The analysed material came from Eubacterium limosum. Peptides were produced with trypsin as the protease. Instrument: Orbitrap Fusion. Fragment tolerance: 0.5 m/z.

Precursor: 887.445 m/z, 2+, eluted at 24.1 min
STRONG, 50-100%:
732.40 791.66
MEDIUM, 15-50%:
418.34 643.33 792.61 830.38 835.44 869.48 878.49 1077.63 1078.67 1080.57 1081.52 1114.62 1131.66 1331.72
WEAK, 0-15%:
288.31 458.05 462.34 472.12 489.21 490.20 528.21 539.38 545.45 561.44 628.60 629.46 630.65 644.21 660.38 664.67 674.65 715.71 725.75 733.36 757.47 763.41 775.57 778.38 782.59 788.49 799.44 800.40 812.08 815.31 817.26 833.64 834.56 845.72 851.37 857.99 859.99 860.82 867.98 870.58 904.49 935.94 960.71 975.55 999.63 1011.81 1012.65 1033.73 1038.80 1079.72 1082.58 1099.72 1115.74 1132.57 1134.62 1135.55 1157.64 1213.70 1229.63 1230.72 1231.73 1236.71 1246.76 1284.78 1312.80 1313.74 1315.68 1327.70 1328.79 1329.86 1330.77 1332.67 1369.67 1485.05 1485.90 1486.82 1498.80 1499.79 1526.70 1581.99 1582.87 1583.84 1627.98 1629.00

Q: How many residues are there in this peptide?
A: Residues: 16.

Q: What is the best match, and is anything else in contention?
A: LREEDGVTVDVVGEEK (prob. 99%)

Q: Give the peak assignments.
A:
precursor-18^2+ 878.49
b5 643.33
y11 1131.66
b10 1114.62
y11 iso1 1132.57
b14 1498.80
b12 1312.80
b7 799.44
y6 660.38
y14-18 1486.82
b5 iso1 644.21
y9 975.55
b11 1213.70
b10 iso1 1115.74
y7 775.57
y12-17 1229.63
b15 1627.98
y4 462.34
y7-18 757.47
b13 1369.67
b15 iso1 1629.00
y12 1246.76
b9 999.63
b7 iso1 800.40
a12 1284.78
b14 iso1 1499.79
y5 561.44
b12 iso1 1313.74

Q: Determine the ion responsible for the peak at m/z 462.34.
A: The ion at m/z 462.34 is y4, corresponding to the last 4 residues (GEEK), charge 1+.

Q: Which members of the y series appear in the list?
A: y4, y5, y6, y7, y9, y11 and y12.

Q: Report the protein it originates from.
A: Protease (B2M23_05825, A0AAC9QSS5), residues 25 to 40.

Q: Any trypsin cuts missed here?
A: 1, after R2.